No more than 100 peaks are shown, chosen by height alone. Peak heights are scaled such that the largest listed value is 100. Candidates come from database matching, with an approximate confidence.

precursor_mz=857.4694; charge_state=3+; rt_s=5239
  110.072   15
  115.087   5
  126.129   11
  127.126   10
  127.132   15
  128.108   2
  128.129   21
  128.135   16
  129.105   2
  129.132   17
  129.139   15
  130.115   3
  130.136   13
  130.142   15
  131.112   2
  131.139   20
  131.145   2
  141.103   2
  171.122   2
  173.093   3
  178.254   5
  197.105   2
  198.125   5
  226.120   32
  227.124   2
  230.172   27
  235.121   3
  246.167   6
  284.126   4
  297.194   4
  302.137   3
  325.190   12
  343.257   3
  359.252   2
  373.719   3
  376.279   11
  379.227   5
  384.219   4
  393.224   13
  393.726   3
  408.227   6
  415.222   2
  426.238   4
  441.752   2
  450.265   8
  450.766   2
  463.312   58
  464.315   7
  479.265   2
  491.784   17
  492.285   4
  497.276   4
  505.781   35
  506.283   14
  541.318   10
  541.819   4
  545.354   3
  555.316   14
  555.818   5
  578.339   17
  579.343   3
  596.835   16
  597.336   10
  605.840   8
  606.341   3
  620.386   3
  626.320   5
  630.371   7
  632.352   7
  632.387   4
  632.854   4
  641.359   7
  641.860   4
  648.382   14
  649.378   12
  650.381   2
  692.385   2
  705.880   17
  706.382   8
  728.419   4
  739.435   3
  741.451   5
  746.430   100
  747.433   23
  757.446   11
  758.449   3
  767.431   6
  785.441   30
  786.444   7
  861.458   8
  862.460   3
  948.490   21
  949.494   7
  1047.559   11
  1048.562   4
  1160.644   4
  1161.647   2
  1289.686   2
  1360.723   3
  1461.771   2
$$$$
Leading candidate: not identified
Measured neutral mass: 2569.386 Da

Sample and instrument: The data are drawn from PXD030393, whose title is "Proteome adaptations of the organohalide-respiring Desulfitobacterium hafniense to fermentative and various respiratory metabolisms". This sample is of Desulfitobacterium hafniense DCB-2 origin. Recorded for this sample: strain: DCB-2; material: cells; extract: OFF-Gel peptide fraction; fraction: 02. Digested with trypsin. For these measurements the instrument was Orbitrap Fusion Lumos and fragmentation was done by HCD.